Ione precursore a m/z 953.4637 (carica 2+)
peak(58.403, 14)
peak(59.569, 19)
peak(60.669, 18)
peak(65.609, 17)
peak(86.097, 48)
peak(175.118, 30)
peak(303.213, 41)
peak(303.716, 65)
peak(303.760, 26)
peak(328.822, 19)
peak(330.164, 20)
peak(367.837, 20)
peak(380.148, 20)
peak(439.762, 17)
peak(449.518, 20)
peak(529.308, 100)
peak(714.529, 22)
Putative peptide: IDTSEYPTGENAVPEKR
Chance of being right: 90%
Close rivals: none
Modified residues: none; Calculated monoisotopic mass: 1904.9116 Da; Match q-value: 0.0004; Organism: Fructobacillus tropaeoli; Measured neutral mass: 1904.913 Da; Residues whose order the peaks leave open: I1-T3, S4-V13, P14-E15
Peak assignments: {"y4": 529.308, "imm. L/I": 86.097, "y2": 303.213, "y1": 175.118, "b3": 330.164, "internal-SEY": 380.148}

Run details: The analysed material came from Fructobacillus tropaeoli. Sample conditions: strain: CRL 2034; material: cell-free extract; medium: MRSf; time: 24 h growth; extract: size-exclusion chromatography selenium peak fraction, trypsin digest. Digested with trypsin. Fragmentation was carried out by HCD, with Q Exactive HF as the instrument.